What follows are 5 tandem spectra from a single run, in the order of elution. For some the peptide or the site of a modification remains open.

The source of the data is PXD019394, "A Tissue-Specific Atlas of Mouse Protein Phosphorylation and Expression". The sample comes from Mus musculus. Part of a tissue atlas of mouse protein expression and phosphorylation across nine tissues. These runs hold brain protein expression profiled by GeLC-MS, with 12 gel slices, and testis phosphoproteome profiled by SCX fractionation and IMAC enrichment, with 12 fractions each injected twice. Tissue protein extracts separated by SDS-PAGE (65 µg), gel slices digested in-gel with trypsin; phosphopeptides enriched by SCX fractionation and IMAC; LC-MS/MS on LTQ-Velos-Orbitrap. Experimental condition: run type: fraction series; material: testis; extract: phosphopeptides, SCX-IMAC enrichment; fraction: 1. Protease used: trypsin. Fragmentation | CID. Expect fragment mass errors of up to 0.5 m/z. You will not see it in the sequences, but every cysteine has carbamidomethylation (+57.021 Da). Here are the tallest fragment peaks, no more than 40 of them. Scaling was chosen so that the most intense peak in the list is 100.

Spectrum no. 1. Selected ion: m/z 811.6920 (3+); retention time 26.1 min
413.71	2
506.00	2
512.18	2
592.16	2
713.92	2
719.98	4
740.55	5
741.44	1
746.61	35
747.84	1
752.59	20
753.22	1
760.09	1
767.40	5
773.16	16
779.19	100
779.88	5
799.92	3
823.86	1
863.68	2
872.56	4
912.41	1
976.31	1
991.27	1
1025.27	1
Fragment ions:
799.92	y13²⁺
863.68	y15-H3PO4²⁺
779.19	prec-H3PO4³⁺
Plausible peptides:
#1 RGASAS(+79.97)PQGRQS(+79.97)PS(+79.97)PSTRPIR, very weak
#2 RGAS(+79.97)AS(+79.97)PQGRQS(+79.97)PSPSTRPIR, very weak
#3 RGAS(+79.97)ASPQGRQS(+79.97)PS(+79.97)PSTRPIR, very weak
#4 RGAS(+79.97)AS(+79.97)PQGRQSPS(+79.97)PSTRPIR, very weak

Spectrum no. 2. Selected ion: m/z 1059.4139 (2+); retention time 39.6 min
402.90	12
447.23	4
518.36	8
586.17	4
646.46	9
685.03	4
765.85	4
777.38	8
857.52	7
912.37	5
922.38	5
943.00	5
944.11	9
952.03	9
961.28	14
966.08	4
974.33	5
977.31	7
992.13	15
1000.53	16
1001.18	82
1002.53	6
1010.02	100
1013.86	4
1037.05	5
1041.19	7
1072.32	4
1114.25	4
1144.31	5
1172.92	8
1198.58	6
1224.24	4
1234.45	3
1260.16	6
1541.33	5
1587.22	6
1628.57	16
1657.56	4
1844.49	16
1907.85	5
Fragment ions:
402.90	y3
518.36	y4
777.38	y6
1001.18	y8
1072.32	y9
1657.56	y14
944.11	b9
974.33	y9-H3PO4
1844.49	b18-H3PO4
646.46	y5 or y12-H3PO4²⁺
1010.02	prec-H3PO4²⁺
Plausible peptides:
#1 SATLSS(+79.97)TESTAS(+79.97)GMQDEVR picked at isotope +1, very weak
#2 S(+79.97)ATLSSTESTAS(+79.97)GMQDEVR picked at isotope +1, very weak
#3 SATLS(+79.97)STESTAS(+79.97)GMQDEVR picked at isotope +1, very weak
#4 SATLSST(+79.97)ESTAS(+79.97)GMQDEVR picked at isotope +1, very weak

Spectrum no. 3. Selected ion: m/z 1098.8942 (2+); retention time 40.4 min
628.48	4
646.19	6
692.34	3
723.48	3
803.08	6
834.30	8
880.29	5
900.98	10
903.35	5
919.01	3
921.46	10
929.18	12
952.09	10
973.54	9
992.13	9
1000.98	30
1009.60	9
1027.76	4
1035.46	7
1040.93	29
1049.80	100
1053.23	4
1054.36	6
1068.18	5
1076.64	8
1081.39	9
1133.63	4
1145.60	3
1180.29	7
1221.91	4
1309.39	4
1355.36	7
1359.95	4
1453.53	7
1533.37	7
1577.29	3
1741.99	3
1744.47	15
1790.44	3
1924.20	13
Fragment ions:
646.19	y5
834.30	y7
921.46	y8
992.13	y9
1180.29	y11
1309.39	y12
1744.47	y15
929.18	y16²⁺
903.35	y8-H2O
880.29	y16-H3PO4²⁺
919.01	b8-H3PO4
1453.53	b14-H3PO4
1533.37	b14-H2O
1049.80	prec-H3PO4²⁺
Plausible peptides:
#1 S(+79.97)ATLS(+79.97)S(+79.97)TESTASGMQDEVR, weak
#2 S(+79.97)ATLS(+79.97)ST(+79.97)ESTASGMQDEVR, very weak
#3 SAT(+79.97)LS(+79.97)S(+79.97)TESTASGMQDEVR, very weak
#4 S(+79.97)ATLSS(+79.97)T(+79.97)ESTASGMQDEVR, very weak

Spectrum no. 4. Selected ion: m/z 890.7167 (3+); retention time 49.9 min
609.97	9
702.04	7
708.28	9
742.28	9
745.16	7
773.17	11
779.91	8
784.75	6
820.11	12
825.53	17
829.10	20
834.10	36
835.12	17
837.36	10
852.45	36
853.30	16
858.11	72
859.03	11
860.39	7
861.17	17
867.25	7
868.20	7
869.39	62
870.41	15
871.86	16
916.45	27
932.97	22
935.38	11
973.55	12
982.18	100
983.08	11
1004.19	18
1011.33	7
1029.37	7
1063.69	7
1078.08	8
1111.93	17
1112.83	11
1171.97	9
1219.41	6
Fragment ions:
745.16	y7
916.45	y9
1029.37	y10
702.04	y13²⁺
834.10	y15²⁺
869.39	y16²⁺
982.18	y18²⁺
1063.69	y19²⁺
1004.19	b8
784.75	y15-H3PO4²⁺
860.39	y16-H2O²⁺
829.10	b14-H3PO4²⁺ or y22-H2O³⁺
1111.93	y20²⁺ or b19-H2O²⁺
858.11	prec-H3PO4³⁺
Plausible peptides:
#1 S(+79.97)LS(+79.97)PYPKAPS(+79.97)PEFLNGNNSVVGR, moderate

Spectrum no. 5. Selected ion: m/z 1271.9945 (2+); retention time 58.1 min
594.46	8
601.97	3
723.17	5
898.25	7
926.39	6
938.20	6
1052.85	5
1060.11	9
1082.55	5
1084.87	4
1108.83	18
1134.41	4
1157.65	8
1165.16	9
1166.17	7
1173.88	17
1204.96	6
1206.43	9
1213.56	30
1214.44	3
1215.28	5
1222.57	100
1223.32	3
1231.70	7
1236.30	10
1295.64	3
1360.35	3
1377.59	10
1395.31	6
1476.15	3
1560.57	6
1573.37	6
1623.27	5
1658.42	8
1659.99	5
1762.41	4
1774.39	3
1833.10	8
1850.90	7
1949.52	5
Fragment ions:
723.17	y6
1213.56	y10
1658.42	y13
1573.37	b12
1560.57	y13-H3PO4
1108.83	y18-H3PO4²⁺
1360.35	b11-H3PO4
1222.57	prec-H3PO4²⁺
1214.44	y10 M+1
Plausible peptides:
#1 VQLNFS(+79.97)DS(+79.97)DYEDFVESTQMK picked at isotope +1, strong
Calculated mass: 2540.9696 Da | Bonds covered: 4 of 19 | Protein's organism: Mus musculus